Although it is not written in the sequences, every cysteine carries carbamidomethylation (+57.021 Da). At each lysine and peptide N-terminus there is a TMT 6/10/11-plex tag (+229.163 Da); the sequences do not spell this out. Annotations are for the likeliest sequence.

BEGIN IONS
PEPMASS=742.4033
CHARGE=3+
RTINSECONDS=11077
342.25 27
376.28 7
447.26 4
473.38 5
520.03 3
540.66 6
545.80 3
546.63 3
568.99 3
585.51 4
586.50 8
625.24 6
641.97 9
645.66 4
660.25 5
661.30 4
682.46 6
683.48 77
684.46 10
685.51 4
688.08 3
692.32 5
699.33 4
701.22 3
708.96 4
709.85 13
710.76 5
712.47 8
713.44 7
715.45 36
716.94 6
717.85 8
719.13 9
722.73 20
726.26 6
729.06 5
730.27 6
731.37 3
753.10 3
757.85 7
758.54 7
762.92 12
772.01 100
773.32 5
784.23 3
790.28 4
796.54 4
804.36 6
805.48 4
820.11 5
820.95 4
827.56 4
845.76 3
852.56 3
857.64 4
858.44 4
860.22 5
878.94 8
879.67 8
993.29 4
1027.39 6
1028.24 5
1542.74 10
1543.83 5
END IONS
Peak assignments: 772.01 b11^2+, 683.48 y4, 715.45 b10^2+, 342.25 y4^2+ or b4-H2O^2+, 722.73 b11-H3PO4^2+, 709.85 precursor-H3PO4^3+, 762.92 y11^2+ or b11-H2O^2+, 1542.74 b11, 684.46 y4 isotope, 641.97 b9^2+, 586.50 y3, 376.28 y1, 473.38 a2, 1543.83 b11 isotope, 796.54 y5
Candidates:
  RDSLDLAS(ph)DFLPPIK, probability 90%
PTMs: phosphorylation on S8 | Molecular formula: C92[13C]8H164N21[15N]2O31P | Calculated mass: 2224.1910 Da | Share of listed intensity explained: 59% | Backbone bonds with an ion: 5 of 14 | Organism: Mus musculus | Neutral mass: 2224.188 Da | Stretches of unproven order: R1-D9, P13-I14

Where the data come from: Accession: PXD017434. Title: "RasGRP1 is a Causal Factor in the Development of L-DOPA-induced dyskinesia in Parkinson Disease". The sample was taken from Mus musculus. Sample conditions: material: striatum; treatment: L-DOPA; extract: phosphopeptide enrichment (Fe-NTA). The sample was digested using trypsin. The instrument in this experiment was Orbitrap Fusion; ions were fragmented by CID. Low-resolution MS/MS; allow 0.5 m/z on fragment masses.